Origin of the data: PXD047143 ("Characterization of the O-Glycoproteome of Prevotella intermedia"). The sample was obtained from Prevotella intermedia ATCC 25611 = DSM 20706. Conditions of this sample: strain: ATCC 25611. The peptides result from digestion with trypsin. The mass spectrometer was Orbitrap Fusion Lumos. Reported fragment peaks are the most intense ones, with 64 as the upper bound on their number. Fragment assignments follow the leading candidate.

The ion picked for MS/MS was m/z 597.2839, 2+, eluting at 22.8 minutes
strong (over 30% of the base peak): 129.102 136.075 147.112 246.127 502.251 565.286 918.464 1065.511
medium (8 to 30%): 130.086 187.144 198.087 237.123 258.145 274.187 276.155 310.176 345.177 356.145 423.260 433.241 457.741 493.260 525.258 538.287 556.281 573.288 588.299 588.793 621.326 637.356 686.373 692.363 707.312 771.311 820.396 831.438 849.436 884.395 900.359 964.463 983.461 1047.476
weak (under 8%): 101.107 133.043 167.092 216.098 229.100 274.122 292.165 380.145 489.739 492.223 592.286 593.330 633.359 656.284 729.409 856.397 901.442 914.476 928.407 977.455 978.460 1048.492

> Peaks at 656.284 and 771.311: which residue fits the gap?
With a residue mass of 115.027, aspartate (D) matches the gap of 115.027.

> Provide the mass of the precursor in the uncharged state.
Applying (m/z − 1.00728) × 2 yields 1192.553 Da.

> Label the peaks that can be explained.
imm(K) 101.107
y1-H2O 129.102
y1-NH3 130.086
imm(Y) 136.075
y1 147.112
b3-H2O 198.087
b3 216.098
y2-H2O 292.165
y2 310.176
y3 423.260
y7-CH4SO 2+ 457.741
y7 2+ 489.739
y8-CH4SO 2+ 493.260
y8 2+ 525.258
y4 538.287
precursor-CH4SO 2+ 565.286
b6-CH4SO 592.286
y5 637.356
b6 656.284
b7-CH4SO 707.312
b7 771.311
b8-CH4SO 820.396
y6 831.438
a8 856.397
b8 884.395
y7-CH4SO 914.476
b9-CH4SO 983.461

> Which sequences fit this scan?
GSAM(ox)H(cam)VDLYK, probable

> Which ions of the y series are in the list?
y1, y2, y3, y4, y5, y6, y7 and y8.

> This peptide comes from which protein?
SusC/RagA family protein (CLI71_09515, A0A2A6EE41), residues 963 to 972; the same sequence is also encoded elsewhere (other genes: 1).